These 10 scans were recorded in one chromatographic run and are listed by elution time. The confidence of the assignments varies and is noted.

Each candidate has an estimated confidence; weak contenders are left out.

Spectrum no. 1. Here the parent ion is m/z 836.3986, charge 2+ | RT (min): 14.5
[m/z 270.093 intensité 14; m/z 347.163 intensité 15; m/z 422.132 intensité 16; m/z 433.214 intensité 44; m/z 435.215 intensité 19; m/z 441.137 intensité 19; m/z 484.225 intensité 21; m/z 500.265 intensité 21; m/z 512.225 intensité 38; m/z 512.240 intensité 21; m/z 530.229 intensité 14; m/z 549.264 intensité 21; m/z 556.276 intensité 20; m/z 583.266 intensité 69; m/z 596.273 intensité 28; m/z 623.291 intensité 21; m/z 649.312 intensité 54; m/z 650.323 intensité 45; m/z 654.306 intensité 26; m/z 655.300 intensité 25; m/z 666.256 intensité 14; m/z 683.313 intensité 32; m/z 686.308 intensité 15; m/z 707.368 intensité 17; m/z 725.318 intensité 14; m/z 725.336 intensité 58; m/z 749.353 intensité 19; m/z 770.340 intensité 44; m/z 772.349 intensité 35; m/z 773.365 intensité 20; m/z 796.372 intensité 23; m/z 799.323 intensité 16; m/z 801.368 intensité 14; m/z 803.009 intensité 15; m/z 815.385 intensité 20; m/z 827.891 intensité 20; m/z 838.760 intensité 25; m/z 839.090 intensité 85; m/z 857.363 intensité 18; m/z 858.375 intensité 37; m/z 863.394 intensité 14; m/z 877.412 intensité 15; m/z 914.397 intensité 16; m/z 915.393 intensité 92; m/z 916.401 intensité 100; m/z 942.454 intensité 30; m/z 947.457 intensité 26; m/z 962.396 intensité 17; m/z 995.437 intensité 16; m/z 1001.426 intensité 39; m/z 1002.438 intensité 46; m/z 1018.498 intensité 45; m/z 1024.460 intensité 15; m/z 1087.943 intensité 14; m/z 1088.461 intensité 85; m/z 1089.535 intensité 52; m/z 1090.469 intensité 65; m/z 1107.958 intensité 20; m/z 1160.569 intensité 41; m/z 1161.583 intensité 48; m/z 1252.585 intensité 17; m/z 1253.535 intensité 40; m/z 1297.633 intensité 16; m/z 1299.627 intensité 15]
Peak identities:
b(5)	583.266
b(7)	725.336
y(13)^2	649.312
y(11)	1089.535
y(10)	1018.498
y(12)	1160.569
b(4)	512.225
y(9)	947.457
b(6)	654.306
b(8)	796.372
y(4)	549.264
prec-NH3^2	827.891
b(13)	1252.585
y(13)	1297.633
b(11)	1024.460
Ranked matches:
1) TC(+57.02)LHAAAAGGNVEC(+57.02)IK: firm
Share of listed intensity explained: 26%; From protein: Serine/threonine-protein phosphatase 6 regulatory ankyrin repeat subunit B (Ankrd44, B2RXR6); Position in protein: 407-422; Observed mass: 1670.783 Da; Residues the ladder does not order: T1-L3, G9-N11, C14-K16

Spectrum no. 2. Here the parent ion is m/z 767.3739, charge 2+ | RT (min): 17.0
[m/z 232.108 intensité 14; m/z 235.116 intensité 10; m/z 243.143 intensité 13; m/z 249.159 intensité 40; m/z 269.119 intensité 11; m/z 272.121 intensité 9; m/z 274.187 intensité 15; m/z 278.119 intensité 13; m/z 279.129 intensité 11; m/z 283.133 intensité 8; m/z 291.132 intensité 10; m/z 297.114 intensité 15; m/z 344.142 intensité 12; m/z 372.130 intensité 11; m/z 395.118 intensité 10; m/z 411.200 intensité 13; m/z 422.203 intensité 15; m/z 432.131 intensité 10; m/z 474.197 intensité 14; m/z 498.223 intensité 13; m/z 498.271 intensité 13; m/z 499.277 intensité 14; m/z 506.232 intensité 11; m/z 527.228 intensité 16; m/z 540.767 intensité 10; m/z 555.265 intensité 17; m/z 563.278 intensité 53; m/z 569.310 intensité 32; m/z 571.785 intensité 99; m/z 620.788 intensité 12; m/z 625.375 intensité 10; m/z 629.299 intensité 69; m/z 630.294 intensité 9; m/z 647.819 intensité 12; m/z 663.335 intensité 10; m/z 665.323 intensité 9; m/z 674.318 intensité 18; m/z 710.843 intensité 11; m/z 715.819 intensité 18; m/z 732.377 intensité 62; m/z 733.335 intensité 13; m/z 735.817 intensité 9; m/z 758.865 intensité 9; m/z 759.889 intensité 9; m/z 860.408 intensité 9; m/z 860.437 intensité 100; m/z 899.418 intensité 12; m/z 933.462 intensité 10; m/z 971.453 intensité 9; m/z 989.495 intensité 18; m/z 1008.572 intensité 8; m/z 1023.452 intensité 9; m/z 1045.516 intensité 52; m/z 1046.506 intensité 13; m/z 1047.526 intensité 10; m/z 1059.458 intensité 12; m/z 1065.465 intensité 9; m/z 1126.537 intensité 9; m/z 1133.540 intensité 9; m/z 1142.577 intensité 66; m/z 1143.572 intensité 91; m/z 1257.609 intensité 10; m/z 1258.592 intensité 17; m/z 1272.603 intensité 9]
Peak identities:
y(7)	860.437
y(10)^2	571.785
y(10) M+1	1143.572
y(11)^2	629.299
y(10)	1142.577
y(6)	732.377
y(10)-NH3^2	563.278
y(9)	1045.516
a(2)	249.159
y(5)	569.310
b(6)	674.318
y(2)	274.187
y(7)-NH3^2	422.203
int PGQQ	411.200
y(4)	498.271
y(11)-NH3^2	620.788
y(12)^2	710.843
y(11)	1257.609
prec-NH3^2	758.865
y(8)-NH3	971.453
Ranked matches:
1) LYDPGQQYASHVR: firm
Share of listed intensity explained: 61%; From protein: Rho GTPase-activating protein 45 (Arhgap45, Q3TBD2); Position in protein: 532-544; Observed mass: 1532.733 Da; Residues the ladder does not order: G5-Q6, S10-H11, V12-R13

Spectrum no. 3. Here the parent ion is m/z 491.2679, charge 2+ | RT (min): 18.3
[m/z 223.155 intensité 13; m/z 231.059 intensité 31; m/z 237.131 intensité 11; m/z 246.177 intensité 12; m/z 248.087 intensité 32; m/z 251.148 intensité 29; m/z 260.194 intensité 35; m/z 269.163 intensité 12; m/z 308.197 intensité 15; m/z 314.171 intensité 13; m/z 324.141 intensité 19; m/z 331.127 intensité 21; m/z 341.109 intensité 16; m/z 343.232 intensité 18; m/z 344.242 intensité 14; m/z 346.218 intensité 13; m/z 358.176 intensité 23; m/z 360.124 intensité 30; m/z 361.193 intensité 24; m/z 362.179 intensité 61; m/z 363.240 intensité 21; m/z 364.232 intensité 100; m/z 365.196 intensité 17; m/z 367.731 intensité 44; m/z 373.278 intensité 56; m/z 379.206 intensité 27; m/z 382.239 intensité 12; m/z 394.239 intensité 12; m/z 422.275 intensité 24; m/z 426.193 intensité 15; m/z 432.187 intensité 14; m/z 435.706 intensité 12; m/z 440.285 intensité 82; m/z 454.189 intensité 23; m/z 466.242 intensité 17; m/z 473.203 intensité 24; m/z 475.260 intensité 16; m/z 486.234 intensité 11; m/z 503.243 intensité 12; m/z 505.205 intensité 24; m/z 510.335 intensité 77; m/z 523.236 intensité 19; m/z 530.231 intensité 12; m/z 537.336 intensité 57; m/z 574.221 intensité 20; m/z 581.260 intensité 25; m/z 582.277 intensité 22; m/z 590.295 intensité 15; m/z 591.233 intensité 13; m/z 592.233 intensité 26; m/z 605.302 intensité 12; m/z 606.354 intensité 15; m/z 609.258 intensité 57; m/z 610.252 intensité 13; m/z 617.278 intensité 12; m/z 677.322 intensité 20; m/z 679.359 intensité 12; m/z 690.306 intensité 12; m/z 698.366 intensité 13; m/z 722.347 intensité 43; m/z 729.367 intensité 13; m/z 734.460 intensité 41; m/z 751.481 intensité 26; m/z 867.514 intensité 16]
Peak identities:
int IHI	364.232
y(4)	510.335
b(5)	609.258
y(3)	373.278
y(6)-NH3^2	367.731
b(6)	722.347
y(2)	260.194
b(2)	231.059
int QIH	379.206
b(5)-NH3	592.233
y(6)	751.481
a(5)	581.260
b(4)-H2O	454.189
b(3)-H2O	341.109
Ranked matches:
1) DDQIHILK: firm
Share of listed intensity explained: 37%; From protein: Polyunsaturated fatty acid 5-lipoxygenase (Alox5, P48999); Position in protein: 122-129; Observed mass: 980.521 Da; Residues the ladder does not order: Q3-I4, L7-K8

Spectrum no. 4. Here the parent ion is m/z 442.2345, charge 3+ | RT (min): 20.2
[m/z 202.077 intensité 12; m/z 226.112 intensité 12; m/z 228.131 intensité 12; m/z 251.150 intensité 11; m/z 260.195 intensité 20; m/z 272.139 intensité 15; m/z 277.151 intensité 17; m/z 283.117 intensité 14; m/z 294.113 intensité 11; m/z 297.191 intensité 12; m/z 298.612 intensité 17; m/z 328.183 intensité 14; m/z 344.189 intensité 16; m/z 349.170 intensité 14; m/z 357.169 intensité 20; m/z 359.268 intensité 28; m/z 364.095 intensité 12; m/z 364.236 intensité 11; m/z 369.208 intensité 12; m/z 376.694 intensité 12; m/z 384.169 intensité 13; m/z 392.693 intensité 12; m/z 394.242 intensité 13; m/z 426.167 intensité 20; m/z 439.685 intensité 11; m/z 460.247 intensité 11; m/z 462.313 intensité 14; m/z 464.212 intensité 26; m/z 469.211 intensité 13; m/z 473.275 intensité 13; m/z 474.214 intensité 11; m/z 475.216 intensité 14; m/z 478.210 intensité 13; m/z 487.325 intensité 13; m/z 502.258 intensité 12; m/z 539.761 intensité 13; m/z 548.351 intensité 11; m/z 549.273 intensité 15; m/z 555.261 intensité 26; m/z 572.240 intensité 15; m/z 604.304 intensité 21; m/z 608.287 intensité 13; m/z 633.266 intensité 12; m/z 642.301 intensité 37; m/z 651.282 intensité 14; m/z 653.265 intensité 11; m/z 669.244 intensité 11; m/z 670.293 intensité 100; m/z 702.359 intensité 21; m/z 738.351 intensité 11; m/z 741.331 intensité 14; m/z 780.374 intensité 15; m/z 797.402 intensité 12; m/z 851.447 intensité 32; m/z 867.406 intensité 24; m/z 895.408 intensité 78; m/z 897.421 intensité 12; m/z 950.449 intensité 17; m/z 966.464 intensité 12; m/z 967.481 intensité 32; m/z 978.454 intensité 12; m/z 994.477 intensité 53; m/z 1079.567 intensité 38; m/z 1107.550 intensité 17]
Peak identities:
b(7)	895.408
y(3)	359.268
a(7)	867.406
y(2)	260.195
b(8)-NH3^2	475.216
b(7)-NH3^2	439.685
Ranked matches:
1) KDYEAC(+57.02)KAVIK: tentative
2) LGLHGVPQSTAASS: speculative
Different peptides fit this precursor.
Observed mass: 1323.682 Da

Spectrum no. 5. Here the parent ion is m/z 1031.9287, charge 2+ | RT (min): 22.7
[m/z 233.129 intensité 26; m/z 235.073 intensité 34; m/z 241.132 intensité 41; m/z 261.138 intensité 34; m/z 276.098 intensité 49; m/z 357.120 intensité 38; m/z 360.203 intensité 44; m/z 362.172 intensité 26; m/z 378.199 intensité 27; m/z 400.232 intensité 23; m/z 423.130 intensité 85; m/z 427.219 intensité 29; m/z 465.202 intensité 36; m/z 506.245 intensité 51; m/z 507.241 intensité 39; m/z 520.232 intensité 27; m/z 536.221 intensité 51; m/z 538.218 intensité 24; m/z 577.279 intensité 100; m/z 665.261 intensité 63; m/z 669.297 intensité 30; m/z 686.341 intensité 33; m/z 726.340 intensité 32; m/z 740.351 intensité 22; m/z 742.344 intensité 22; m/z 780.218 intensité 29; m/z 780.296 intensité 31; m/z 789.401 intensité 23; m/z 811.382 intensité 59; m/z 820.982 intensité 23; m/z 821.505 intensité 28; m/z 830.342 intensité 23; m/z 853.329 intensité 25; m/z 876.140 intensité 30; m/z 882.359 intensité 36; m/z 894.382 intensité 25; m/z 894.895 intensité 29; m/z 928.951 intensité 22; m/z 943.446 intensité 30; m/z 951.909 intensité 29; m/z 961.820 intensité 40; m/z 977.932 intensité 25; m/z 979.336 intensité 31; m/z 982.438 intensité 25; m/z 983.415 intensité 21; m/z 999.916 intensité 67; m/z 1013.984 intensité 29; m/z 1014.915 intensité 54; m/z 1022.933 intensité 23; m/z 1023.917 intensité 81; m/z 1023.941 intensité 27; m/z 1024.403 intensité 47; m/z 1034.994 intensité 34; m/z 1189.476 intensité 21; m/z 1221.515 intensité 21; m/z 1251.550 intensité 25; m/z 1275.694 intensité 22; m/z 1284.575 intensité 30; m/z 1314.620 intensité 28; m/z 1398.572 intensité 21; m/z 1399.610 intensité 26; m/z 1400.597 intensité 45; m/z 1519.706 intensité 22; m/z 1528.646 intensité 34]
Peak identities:
y(5)	577.279
b(3)	423.130
b(5)	665.261
y(7)	811.382
y(4)	506.245
b(4)	536.221
b(2)	276.098
b(6)	780.296
y(15)^2	894.382
prec-H2O^2	1022.933
y(6)	740.351
y(12)	1398.572
Ranked matches:
1) M(+15.99)QM(+15.99)LEDEDDLAYAETEK: firm
Share of listed intensity explained: 26%; From protein: Cytoplasmic dynein 1 heavy chain 1 (Dync1h1, Q9JHU4); Position in protein: 4344-4360; Observed mass: 2061.843 Da; Residues the ladder does not order: M1-Q2, E7-L10, E14-K17

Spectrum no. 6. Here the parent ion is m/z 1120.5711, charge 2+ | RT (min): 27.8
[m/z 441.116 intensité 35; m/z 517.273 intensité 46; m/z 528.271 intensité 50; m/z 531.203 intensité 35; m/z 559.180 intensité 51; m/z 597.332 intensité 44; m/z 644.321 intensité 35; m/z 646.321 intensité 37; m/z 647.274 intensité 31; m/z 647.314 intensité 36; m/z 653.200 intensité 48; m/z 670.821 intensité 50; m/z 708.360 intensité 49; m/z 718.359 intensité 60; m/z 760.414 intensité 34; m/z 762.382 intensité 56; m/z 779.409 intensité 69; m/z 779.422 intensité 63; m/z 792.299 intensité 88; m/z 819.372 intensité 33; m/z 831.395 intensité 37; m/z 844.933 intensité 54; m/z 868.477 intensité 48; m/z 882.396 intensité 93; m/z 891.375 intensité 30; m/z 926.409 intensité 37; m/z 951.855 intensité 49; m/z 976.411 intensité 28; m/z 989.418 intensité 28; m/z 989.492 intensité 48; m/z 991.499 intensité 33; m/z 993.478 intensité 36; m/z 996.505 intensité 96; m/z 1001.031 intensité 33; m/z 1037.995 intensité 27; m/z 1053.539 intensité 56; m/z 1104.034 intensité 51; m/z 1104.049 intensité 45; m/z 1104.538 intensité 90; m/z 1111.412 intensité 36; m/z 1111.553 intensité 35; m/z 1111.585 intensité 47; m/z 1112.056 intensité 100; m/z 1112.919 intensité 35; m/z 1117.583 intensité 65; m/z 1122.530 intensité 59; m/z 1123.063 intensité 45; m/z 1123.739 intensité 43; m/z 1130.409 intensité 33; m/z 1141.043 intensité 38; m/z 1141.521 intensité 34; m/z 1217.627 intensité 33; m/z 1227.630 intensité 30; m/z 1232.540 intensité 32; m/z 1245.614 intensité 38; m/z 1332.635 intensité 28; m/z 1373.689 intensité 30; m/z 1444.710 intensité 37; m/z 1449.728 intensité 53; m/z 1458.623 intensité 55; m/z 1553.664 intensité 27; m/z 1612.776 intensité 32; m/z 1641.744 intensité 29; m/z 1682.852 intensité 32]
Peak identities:
prec-NH3^2	1112.056
b(9)	996.505
b(7)-NH3	779.409
b(6)-NH3	708.360
y(4)	517.273
b(5)	597.332
y(5)	646.321
y(13)	1444.710
prec-H2O^2	1111.553
y(18)-NH3^2	991.499
y(12)	1373.689
Ranked matches:
1) QILQNQAAENATQLAEENVR: good
Share of listed intensity explained: 20%; From protein: Calcium homeostasis modulator protein 6 (Calhm6, Q8C9E8); Position in protein: 217-236; Observed mass: 2239.128 Da; Residues the ladder does not order: Q1-N5, Q6-A7, N10-A15, E17-R20

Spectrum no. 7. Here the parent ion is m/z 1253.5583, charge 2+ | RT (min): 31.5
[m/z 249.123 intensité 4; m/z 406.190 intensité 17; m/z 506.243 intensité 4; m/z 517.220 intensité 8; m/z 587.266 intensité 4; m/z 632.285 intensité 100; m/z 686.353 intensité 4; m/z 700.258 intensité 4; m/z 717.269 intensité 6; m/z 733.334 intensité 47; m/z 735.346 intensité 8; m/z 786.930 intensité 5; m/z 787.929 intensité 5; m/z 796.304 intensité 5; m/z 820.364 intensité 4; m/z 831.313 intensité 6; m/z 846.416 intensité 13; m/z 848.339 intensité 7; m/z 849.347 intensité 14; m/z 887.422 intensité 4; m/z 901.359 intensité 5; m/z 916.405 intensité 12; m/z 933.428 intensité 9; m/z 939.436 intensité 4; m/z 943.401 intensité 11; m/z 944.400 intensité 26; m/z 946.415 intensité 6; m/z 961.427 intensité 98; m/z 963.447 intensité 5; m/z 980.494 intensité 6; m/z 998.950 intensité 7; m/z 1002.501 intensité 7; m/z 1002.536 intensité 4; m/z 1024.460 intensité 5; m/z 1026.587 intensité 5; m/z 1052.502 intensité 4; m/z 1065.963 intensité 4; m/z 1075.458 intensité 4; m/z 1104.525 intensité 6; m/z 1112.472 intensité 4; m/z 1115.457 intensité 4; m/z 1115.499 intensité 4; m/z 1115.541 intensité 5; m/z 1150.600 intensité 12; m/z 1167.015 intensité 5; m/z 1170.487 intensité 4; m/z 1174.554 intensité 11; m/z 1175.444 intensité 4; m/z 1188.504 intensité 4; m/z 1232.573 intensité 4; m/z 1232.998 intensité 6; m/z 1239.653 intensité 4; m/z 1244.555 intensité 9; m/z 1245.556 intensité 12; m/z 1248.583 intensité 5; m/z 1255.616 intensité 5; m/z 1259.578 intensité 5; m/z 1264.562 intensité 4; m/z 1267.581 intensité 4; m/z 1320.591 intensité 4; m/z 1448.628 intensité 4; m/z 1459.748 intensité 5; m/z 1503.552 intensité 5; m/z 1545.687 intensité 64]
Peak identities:
y(6)	632.285
b(8)	961.427
y(15)	1545.687
y(7)	733.334
b(8)-NH3	944.400
y(4)	406.190
y(8)	846.416
a(8)	933.428
prec-H2O^2	1244.555
y(5)-H2O	517.220
y(10)	1002.501
b(7)	848.339
b(7)-NH3	831.313
b(6)-NH3	717.269
y(21)^2	1115.499
y(14)	1448.628
b(10)-NH3	1170.487
a(2)	249.123
Ranked matches:
1) EFNLDDNIPEDDSGVLTPEDSGK: good
Share of listed intensity explained: 62%; From protein: SAM and SH3 domain-containing protein 3 (Sash3, Q8K352); Position in protein: 45-67; Observed mass: 2505.102 Da; Residues the ladder does not order: E1-F2, N3-N7, E10-S13, G14-V15, P18-E19, D20-K23

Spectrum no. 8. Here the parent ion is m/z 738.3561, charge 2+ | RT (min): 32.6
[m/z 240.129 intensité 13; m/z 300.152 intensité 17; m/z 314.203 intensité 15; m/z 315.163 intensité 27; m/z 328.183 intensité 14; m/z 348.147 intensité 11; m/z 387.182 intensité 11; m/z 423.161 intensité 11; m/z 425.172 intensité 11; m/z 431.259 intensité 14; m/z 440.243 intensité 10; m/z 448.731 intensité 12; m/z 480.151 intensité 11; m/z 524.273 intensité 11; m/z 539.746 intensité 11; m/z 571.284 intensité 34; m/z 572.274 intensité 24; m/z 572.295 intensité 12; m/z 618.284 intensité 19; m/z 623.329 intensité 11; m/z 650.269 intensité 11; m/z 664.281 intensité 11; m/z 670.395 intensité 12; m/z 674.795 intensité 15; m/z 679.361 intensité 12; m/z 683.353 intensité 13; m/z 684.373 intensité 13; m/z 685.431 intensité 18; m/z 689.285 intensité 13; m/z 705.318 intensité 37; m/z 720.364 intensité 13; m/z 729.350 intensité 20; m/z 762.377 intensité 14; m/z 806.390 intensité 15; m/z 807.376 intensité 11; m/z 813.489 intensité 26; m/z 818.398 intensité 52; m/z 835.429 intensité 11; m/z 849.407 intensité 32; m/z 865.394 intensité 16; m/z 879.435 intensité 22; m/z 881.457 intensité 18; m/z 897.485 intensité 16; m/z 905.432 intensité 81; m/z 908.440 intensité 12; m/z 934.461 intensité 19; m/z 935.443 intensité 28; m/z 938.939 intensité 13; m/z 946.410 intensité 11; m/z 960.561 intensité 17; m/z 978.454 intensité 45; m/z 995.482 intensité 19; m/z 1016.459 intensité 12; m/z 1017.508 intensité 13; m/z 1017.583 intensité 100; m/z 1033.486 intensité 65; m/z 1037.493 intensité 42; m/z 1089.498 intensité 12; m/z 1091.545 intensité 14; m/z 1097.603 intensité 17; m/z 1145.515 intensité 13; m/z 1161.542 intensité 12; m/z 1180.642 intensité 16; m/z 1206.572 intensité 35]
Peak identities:
b(8)	905.432
y(4)	571.284
prec-H2O^2	729.350
y(9)	1097.603
y(7)	897.485
y(5)	684.373
b(4)	480.151
Ranked matches:
1) MSC(+57.02)TVNVLNFYK: good
Share of listed intensity explained: 15%; Observed mass: 1474.698 Da; Residues the ladder does not order: M1-C3, N6-V7, N9-K12

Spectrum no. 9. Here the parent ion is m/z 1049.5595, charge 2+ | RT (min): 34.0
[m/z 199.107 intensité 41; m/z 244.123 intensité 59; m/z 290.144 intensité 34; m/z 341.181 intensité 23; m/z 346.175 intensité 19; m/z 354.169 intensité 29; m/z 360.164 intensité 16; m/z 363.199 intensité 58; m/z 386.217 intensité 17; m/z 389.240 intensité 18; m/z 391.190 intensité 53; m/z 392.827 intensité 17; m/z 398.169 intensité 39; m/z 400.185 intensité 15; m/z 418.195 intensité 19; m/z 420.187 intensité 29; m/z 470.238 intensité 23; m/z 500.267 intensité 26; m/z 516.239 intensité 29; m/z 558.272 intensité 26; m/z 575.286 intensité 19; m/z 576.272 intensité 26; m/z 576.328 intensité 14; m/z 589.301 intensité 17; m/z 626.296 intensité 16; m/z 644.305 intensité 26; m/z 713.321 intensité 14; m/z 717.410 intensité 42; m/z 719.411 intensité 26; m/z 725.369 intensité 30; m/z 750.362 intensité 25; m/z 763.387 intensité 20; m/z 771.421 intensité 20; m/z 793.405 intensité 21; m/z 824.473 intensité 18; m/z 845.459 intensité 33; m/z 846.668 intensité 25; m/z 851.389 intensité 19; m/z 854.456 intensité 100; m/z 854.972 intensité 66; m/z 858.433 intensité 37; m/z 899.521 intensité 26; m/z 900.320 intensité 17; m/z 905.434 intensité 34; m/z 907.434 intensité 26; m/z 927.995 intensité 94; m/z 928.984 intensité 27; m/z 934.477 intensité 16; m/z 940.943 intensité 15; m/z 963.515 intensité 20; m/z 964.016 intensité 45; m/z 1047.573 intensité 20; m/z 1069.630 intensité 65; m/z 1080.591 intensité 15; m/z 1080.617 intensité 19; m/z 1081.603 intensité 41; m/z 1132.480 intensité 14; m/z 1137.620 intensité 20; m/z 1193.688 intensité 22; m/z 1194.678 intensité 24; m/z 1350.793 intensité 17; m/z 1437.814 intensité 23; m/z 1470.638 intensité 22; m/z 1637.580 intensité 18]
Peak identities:
y(16)^2	854.456
y(17)^2	927.995
y(18)^2 M+1	964.016
y(6)	717.410
b(10)	905.434
y(16)-H2O^2	845.459
y(4)-H2O	500.267
y(8)-H2O	899.521
b(7)-H2O	644.305
b(5)-H2O	470.238
y(10)	1193.688
y(18)^2	963.515
b(6)	575.286
y(3)	389.240
y(9)	1080.591
Ranked matches:
1) TAAFPSSSGVLYTVAKEELK: good
Share of listed intensity explained: 29%; From protein: Nesprin-1 (Syne1, Q6ZWR6); Position in protein: 8024-8043; Observed mass: 2097.104 Da; Residues the ladder does not order: T1-A2, P5-S6, S7-V10, Y12-V14, A15-E17, E18-K20

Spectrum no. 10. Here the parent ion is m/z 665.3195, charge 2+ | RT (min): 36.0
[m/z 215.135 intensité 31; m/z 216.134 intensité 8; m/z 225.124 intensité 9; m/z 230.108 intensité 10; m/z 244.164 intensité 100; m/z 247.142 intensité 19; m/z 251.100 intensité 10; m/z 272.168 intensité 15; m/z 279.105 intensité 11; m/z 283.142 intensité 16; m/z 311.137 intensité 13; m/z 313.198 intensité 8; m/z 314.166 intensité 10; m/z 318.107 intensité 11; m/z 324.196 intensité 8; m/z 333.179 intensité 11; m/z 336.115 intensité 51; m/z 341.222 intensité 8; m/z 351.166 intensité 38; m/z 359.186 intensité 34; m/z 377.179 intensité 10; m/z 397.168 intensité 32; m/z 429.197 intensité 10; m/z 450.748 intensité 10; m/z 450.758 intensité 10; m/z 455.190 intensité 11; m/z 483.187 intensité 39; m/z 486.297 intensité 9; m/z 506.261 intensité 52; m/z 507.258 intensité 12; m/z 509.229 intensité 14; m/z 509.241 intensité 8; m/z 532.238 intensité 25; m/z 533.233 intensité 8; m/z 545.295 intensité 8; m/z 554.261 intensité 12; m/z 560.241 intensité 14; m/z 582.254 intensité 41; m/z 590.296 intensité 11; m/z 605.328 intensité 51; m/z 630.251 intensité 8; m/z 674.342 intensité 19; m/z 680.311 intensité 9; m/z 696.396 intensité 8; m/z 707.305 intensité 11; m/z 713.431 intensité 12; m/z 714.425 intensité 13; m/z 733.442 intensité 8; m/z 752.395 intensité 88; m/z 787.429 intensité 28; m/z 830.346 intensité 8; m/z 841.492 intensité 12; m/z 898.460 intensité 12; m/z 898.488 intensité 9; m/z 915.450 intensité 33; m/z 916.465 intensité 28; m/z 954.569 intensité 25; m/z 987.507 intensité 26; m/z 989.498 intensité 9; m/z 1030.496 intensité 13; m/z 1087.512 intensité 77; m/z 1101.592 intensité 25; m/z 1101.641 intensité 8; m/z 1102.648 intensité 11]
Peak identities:
y(2)	244.164
y(6)	752.395
y(9)	1087.512
y(4)	506.261
y(5)	605.328
int GDY	336.115
int GDYF	483.187
y(3)	359.186
y(7)	915.450
b(4)-H2O	397.168
a(2)	215.135
int FV	247.142
int YF-CO	283.142
b(5)-H2O	560.241
y(8)	1030.496
int YF	311.137
b(6)-H2O	707.305
b(2)-H2O	225.124
int FVFD	509.241
Ranked matches:
1) ELGDYFVFDPK: firm
Share of listed intensity explained: 53%; From protein: Protein diaphanous homolog 1 (Diaph1, O08808); Position in protein: 1100-1110; Observed mass: 1328.624 Da; Residues the ladder does not order: E1-L2, P10-K11
Likely co-fragmented peptide: EVLAELEALEGR, 2+, precursor 664.85. Ions: y(6) 674.342, y(7) 787.429, y(8) 916.465, y(9) 987.507

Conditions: The sample comes from Mus musculus. Recorded for this sample: material: spleen macrophages; health: beta-thalassemia; genotype: Hbbth3/+ (heterozygous beta1/beta2 globin deletion). The digesting enzyme was trypsin. The instrument in this experiment was timsTOF Pro 2.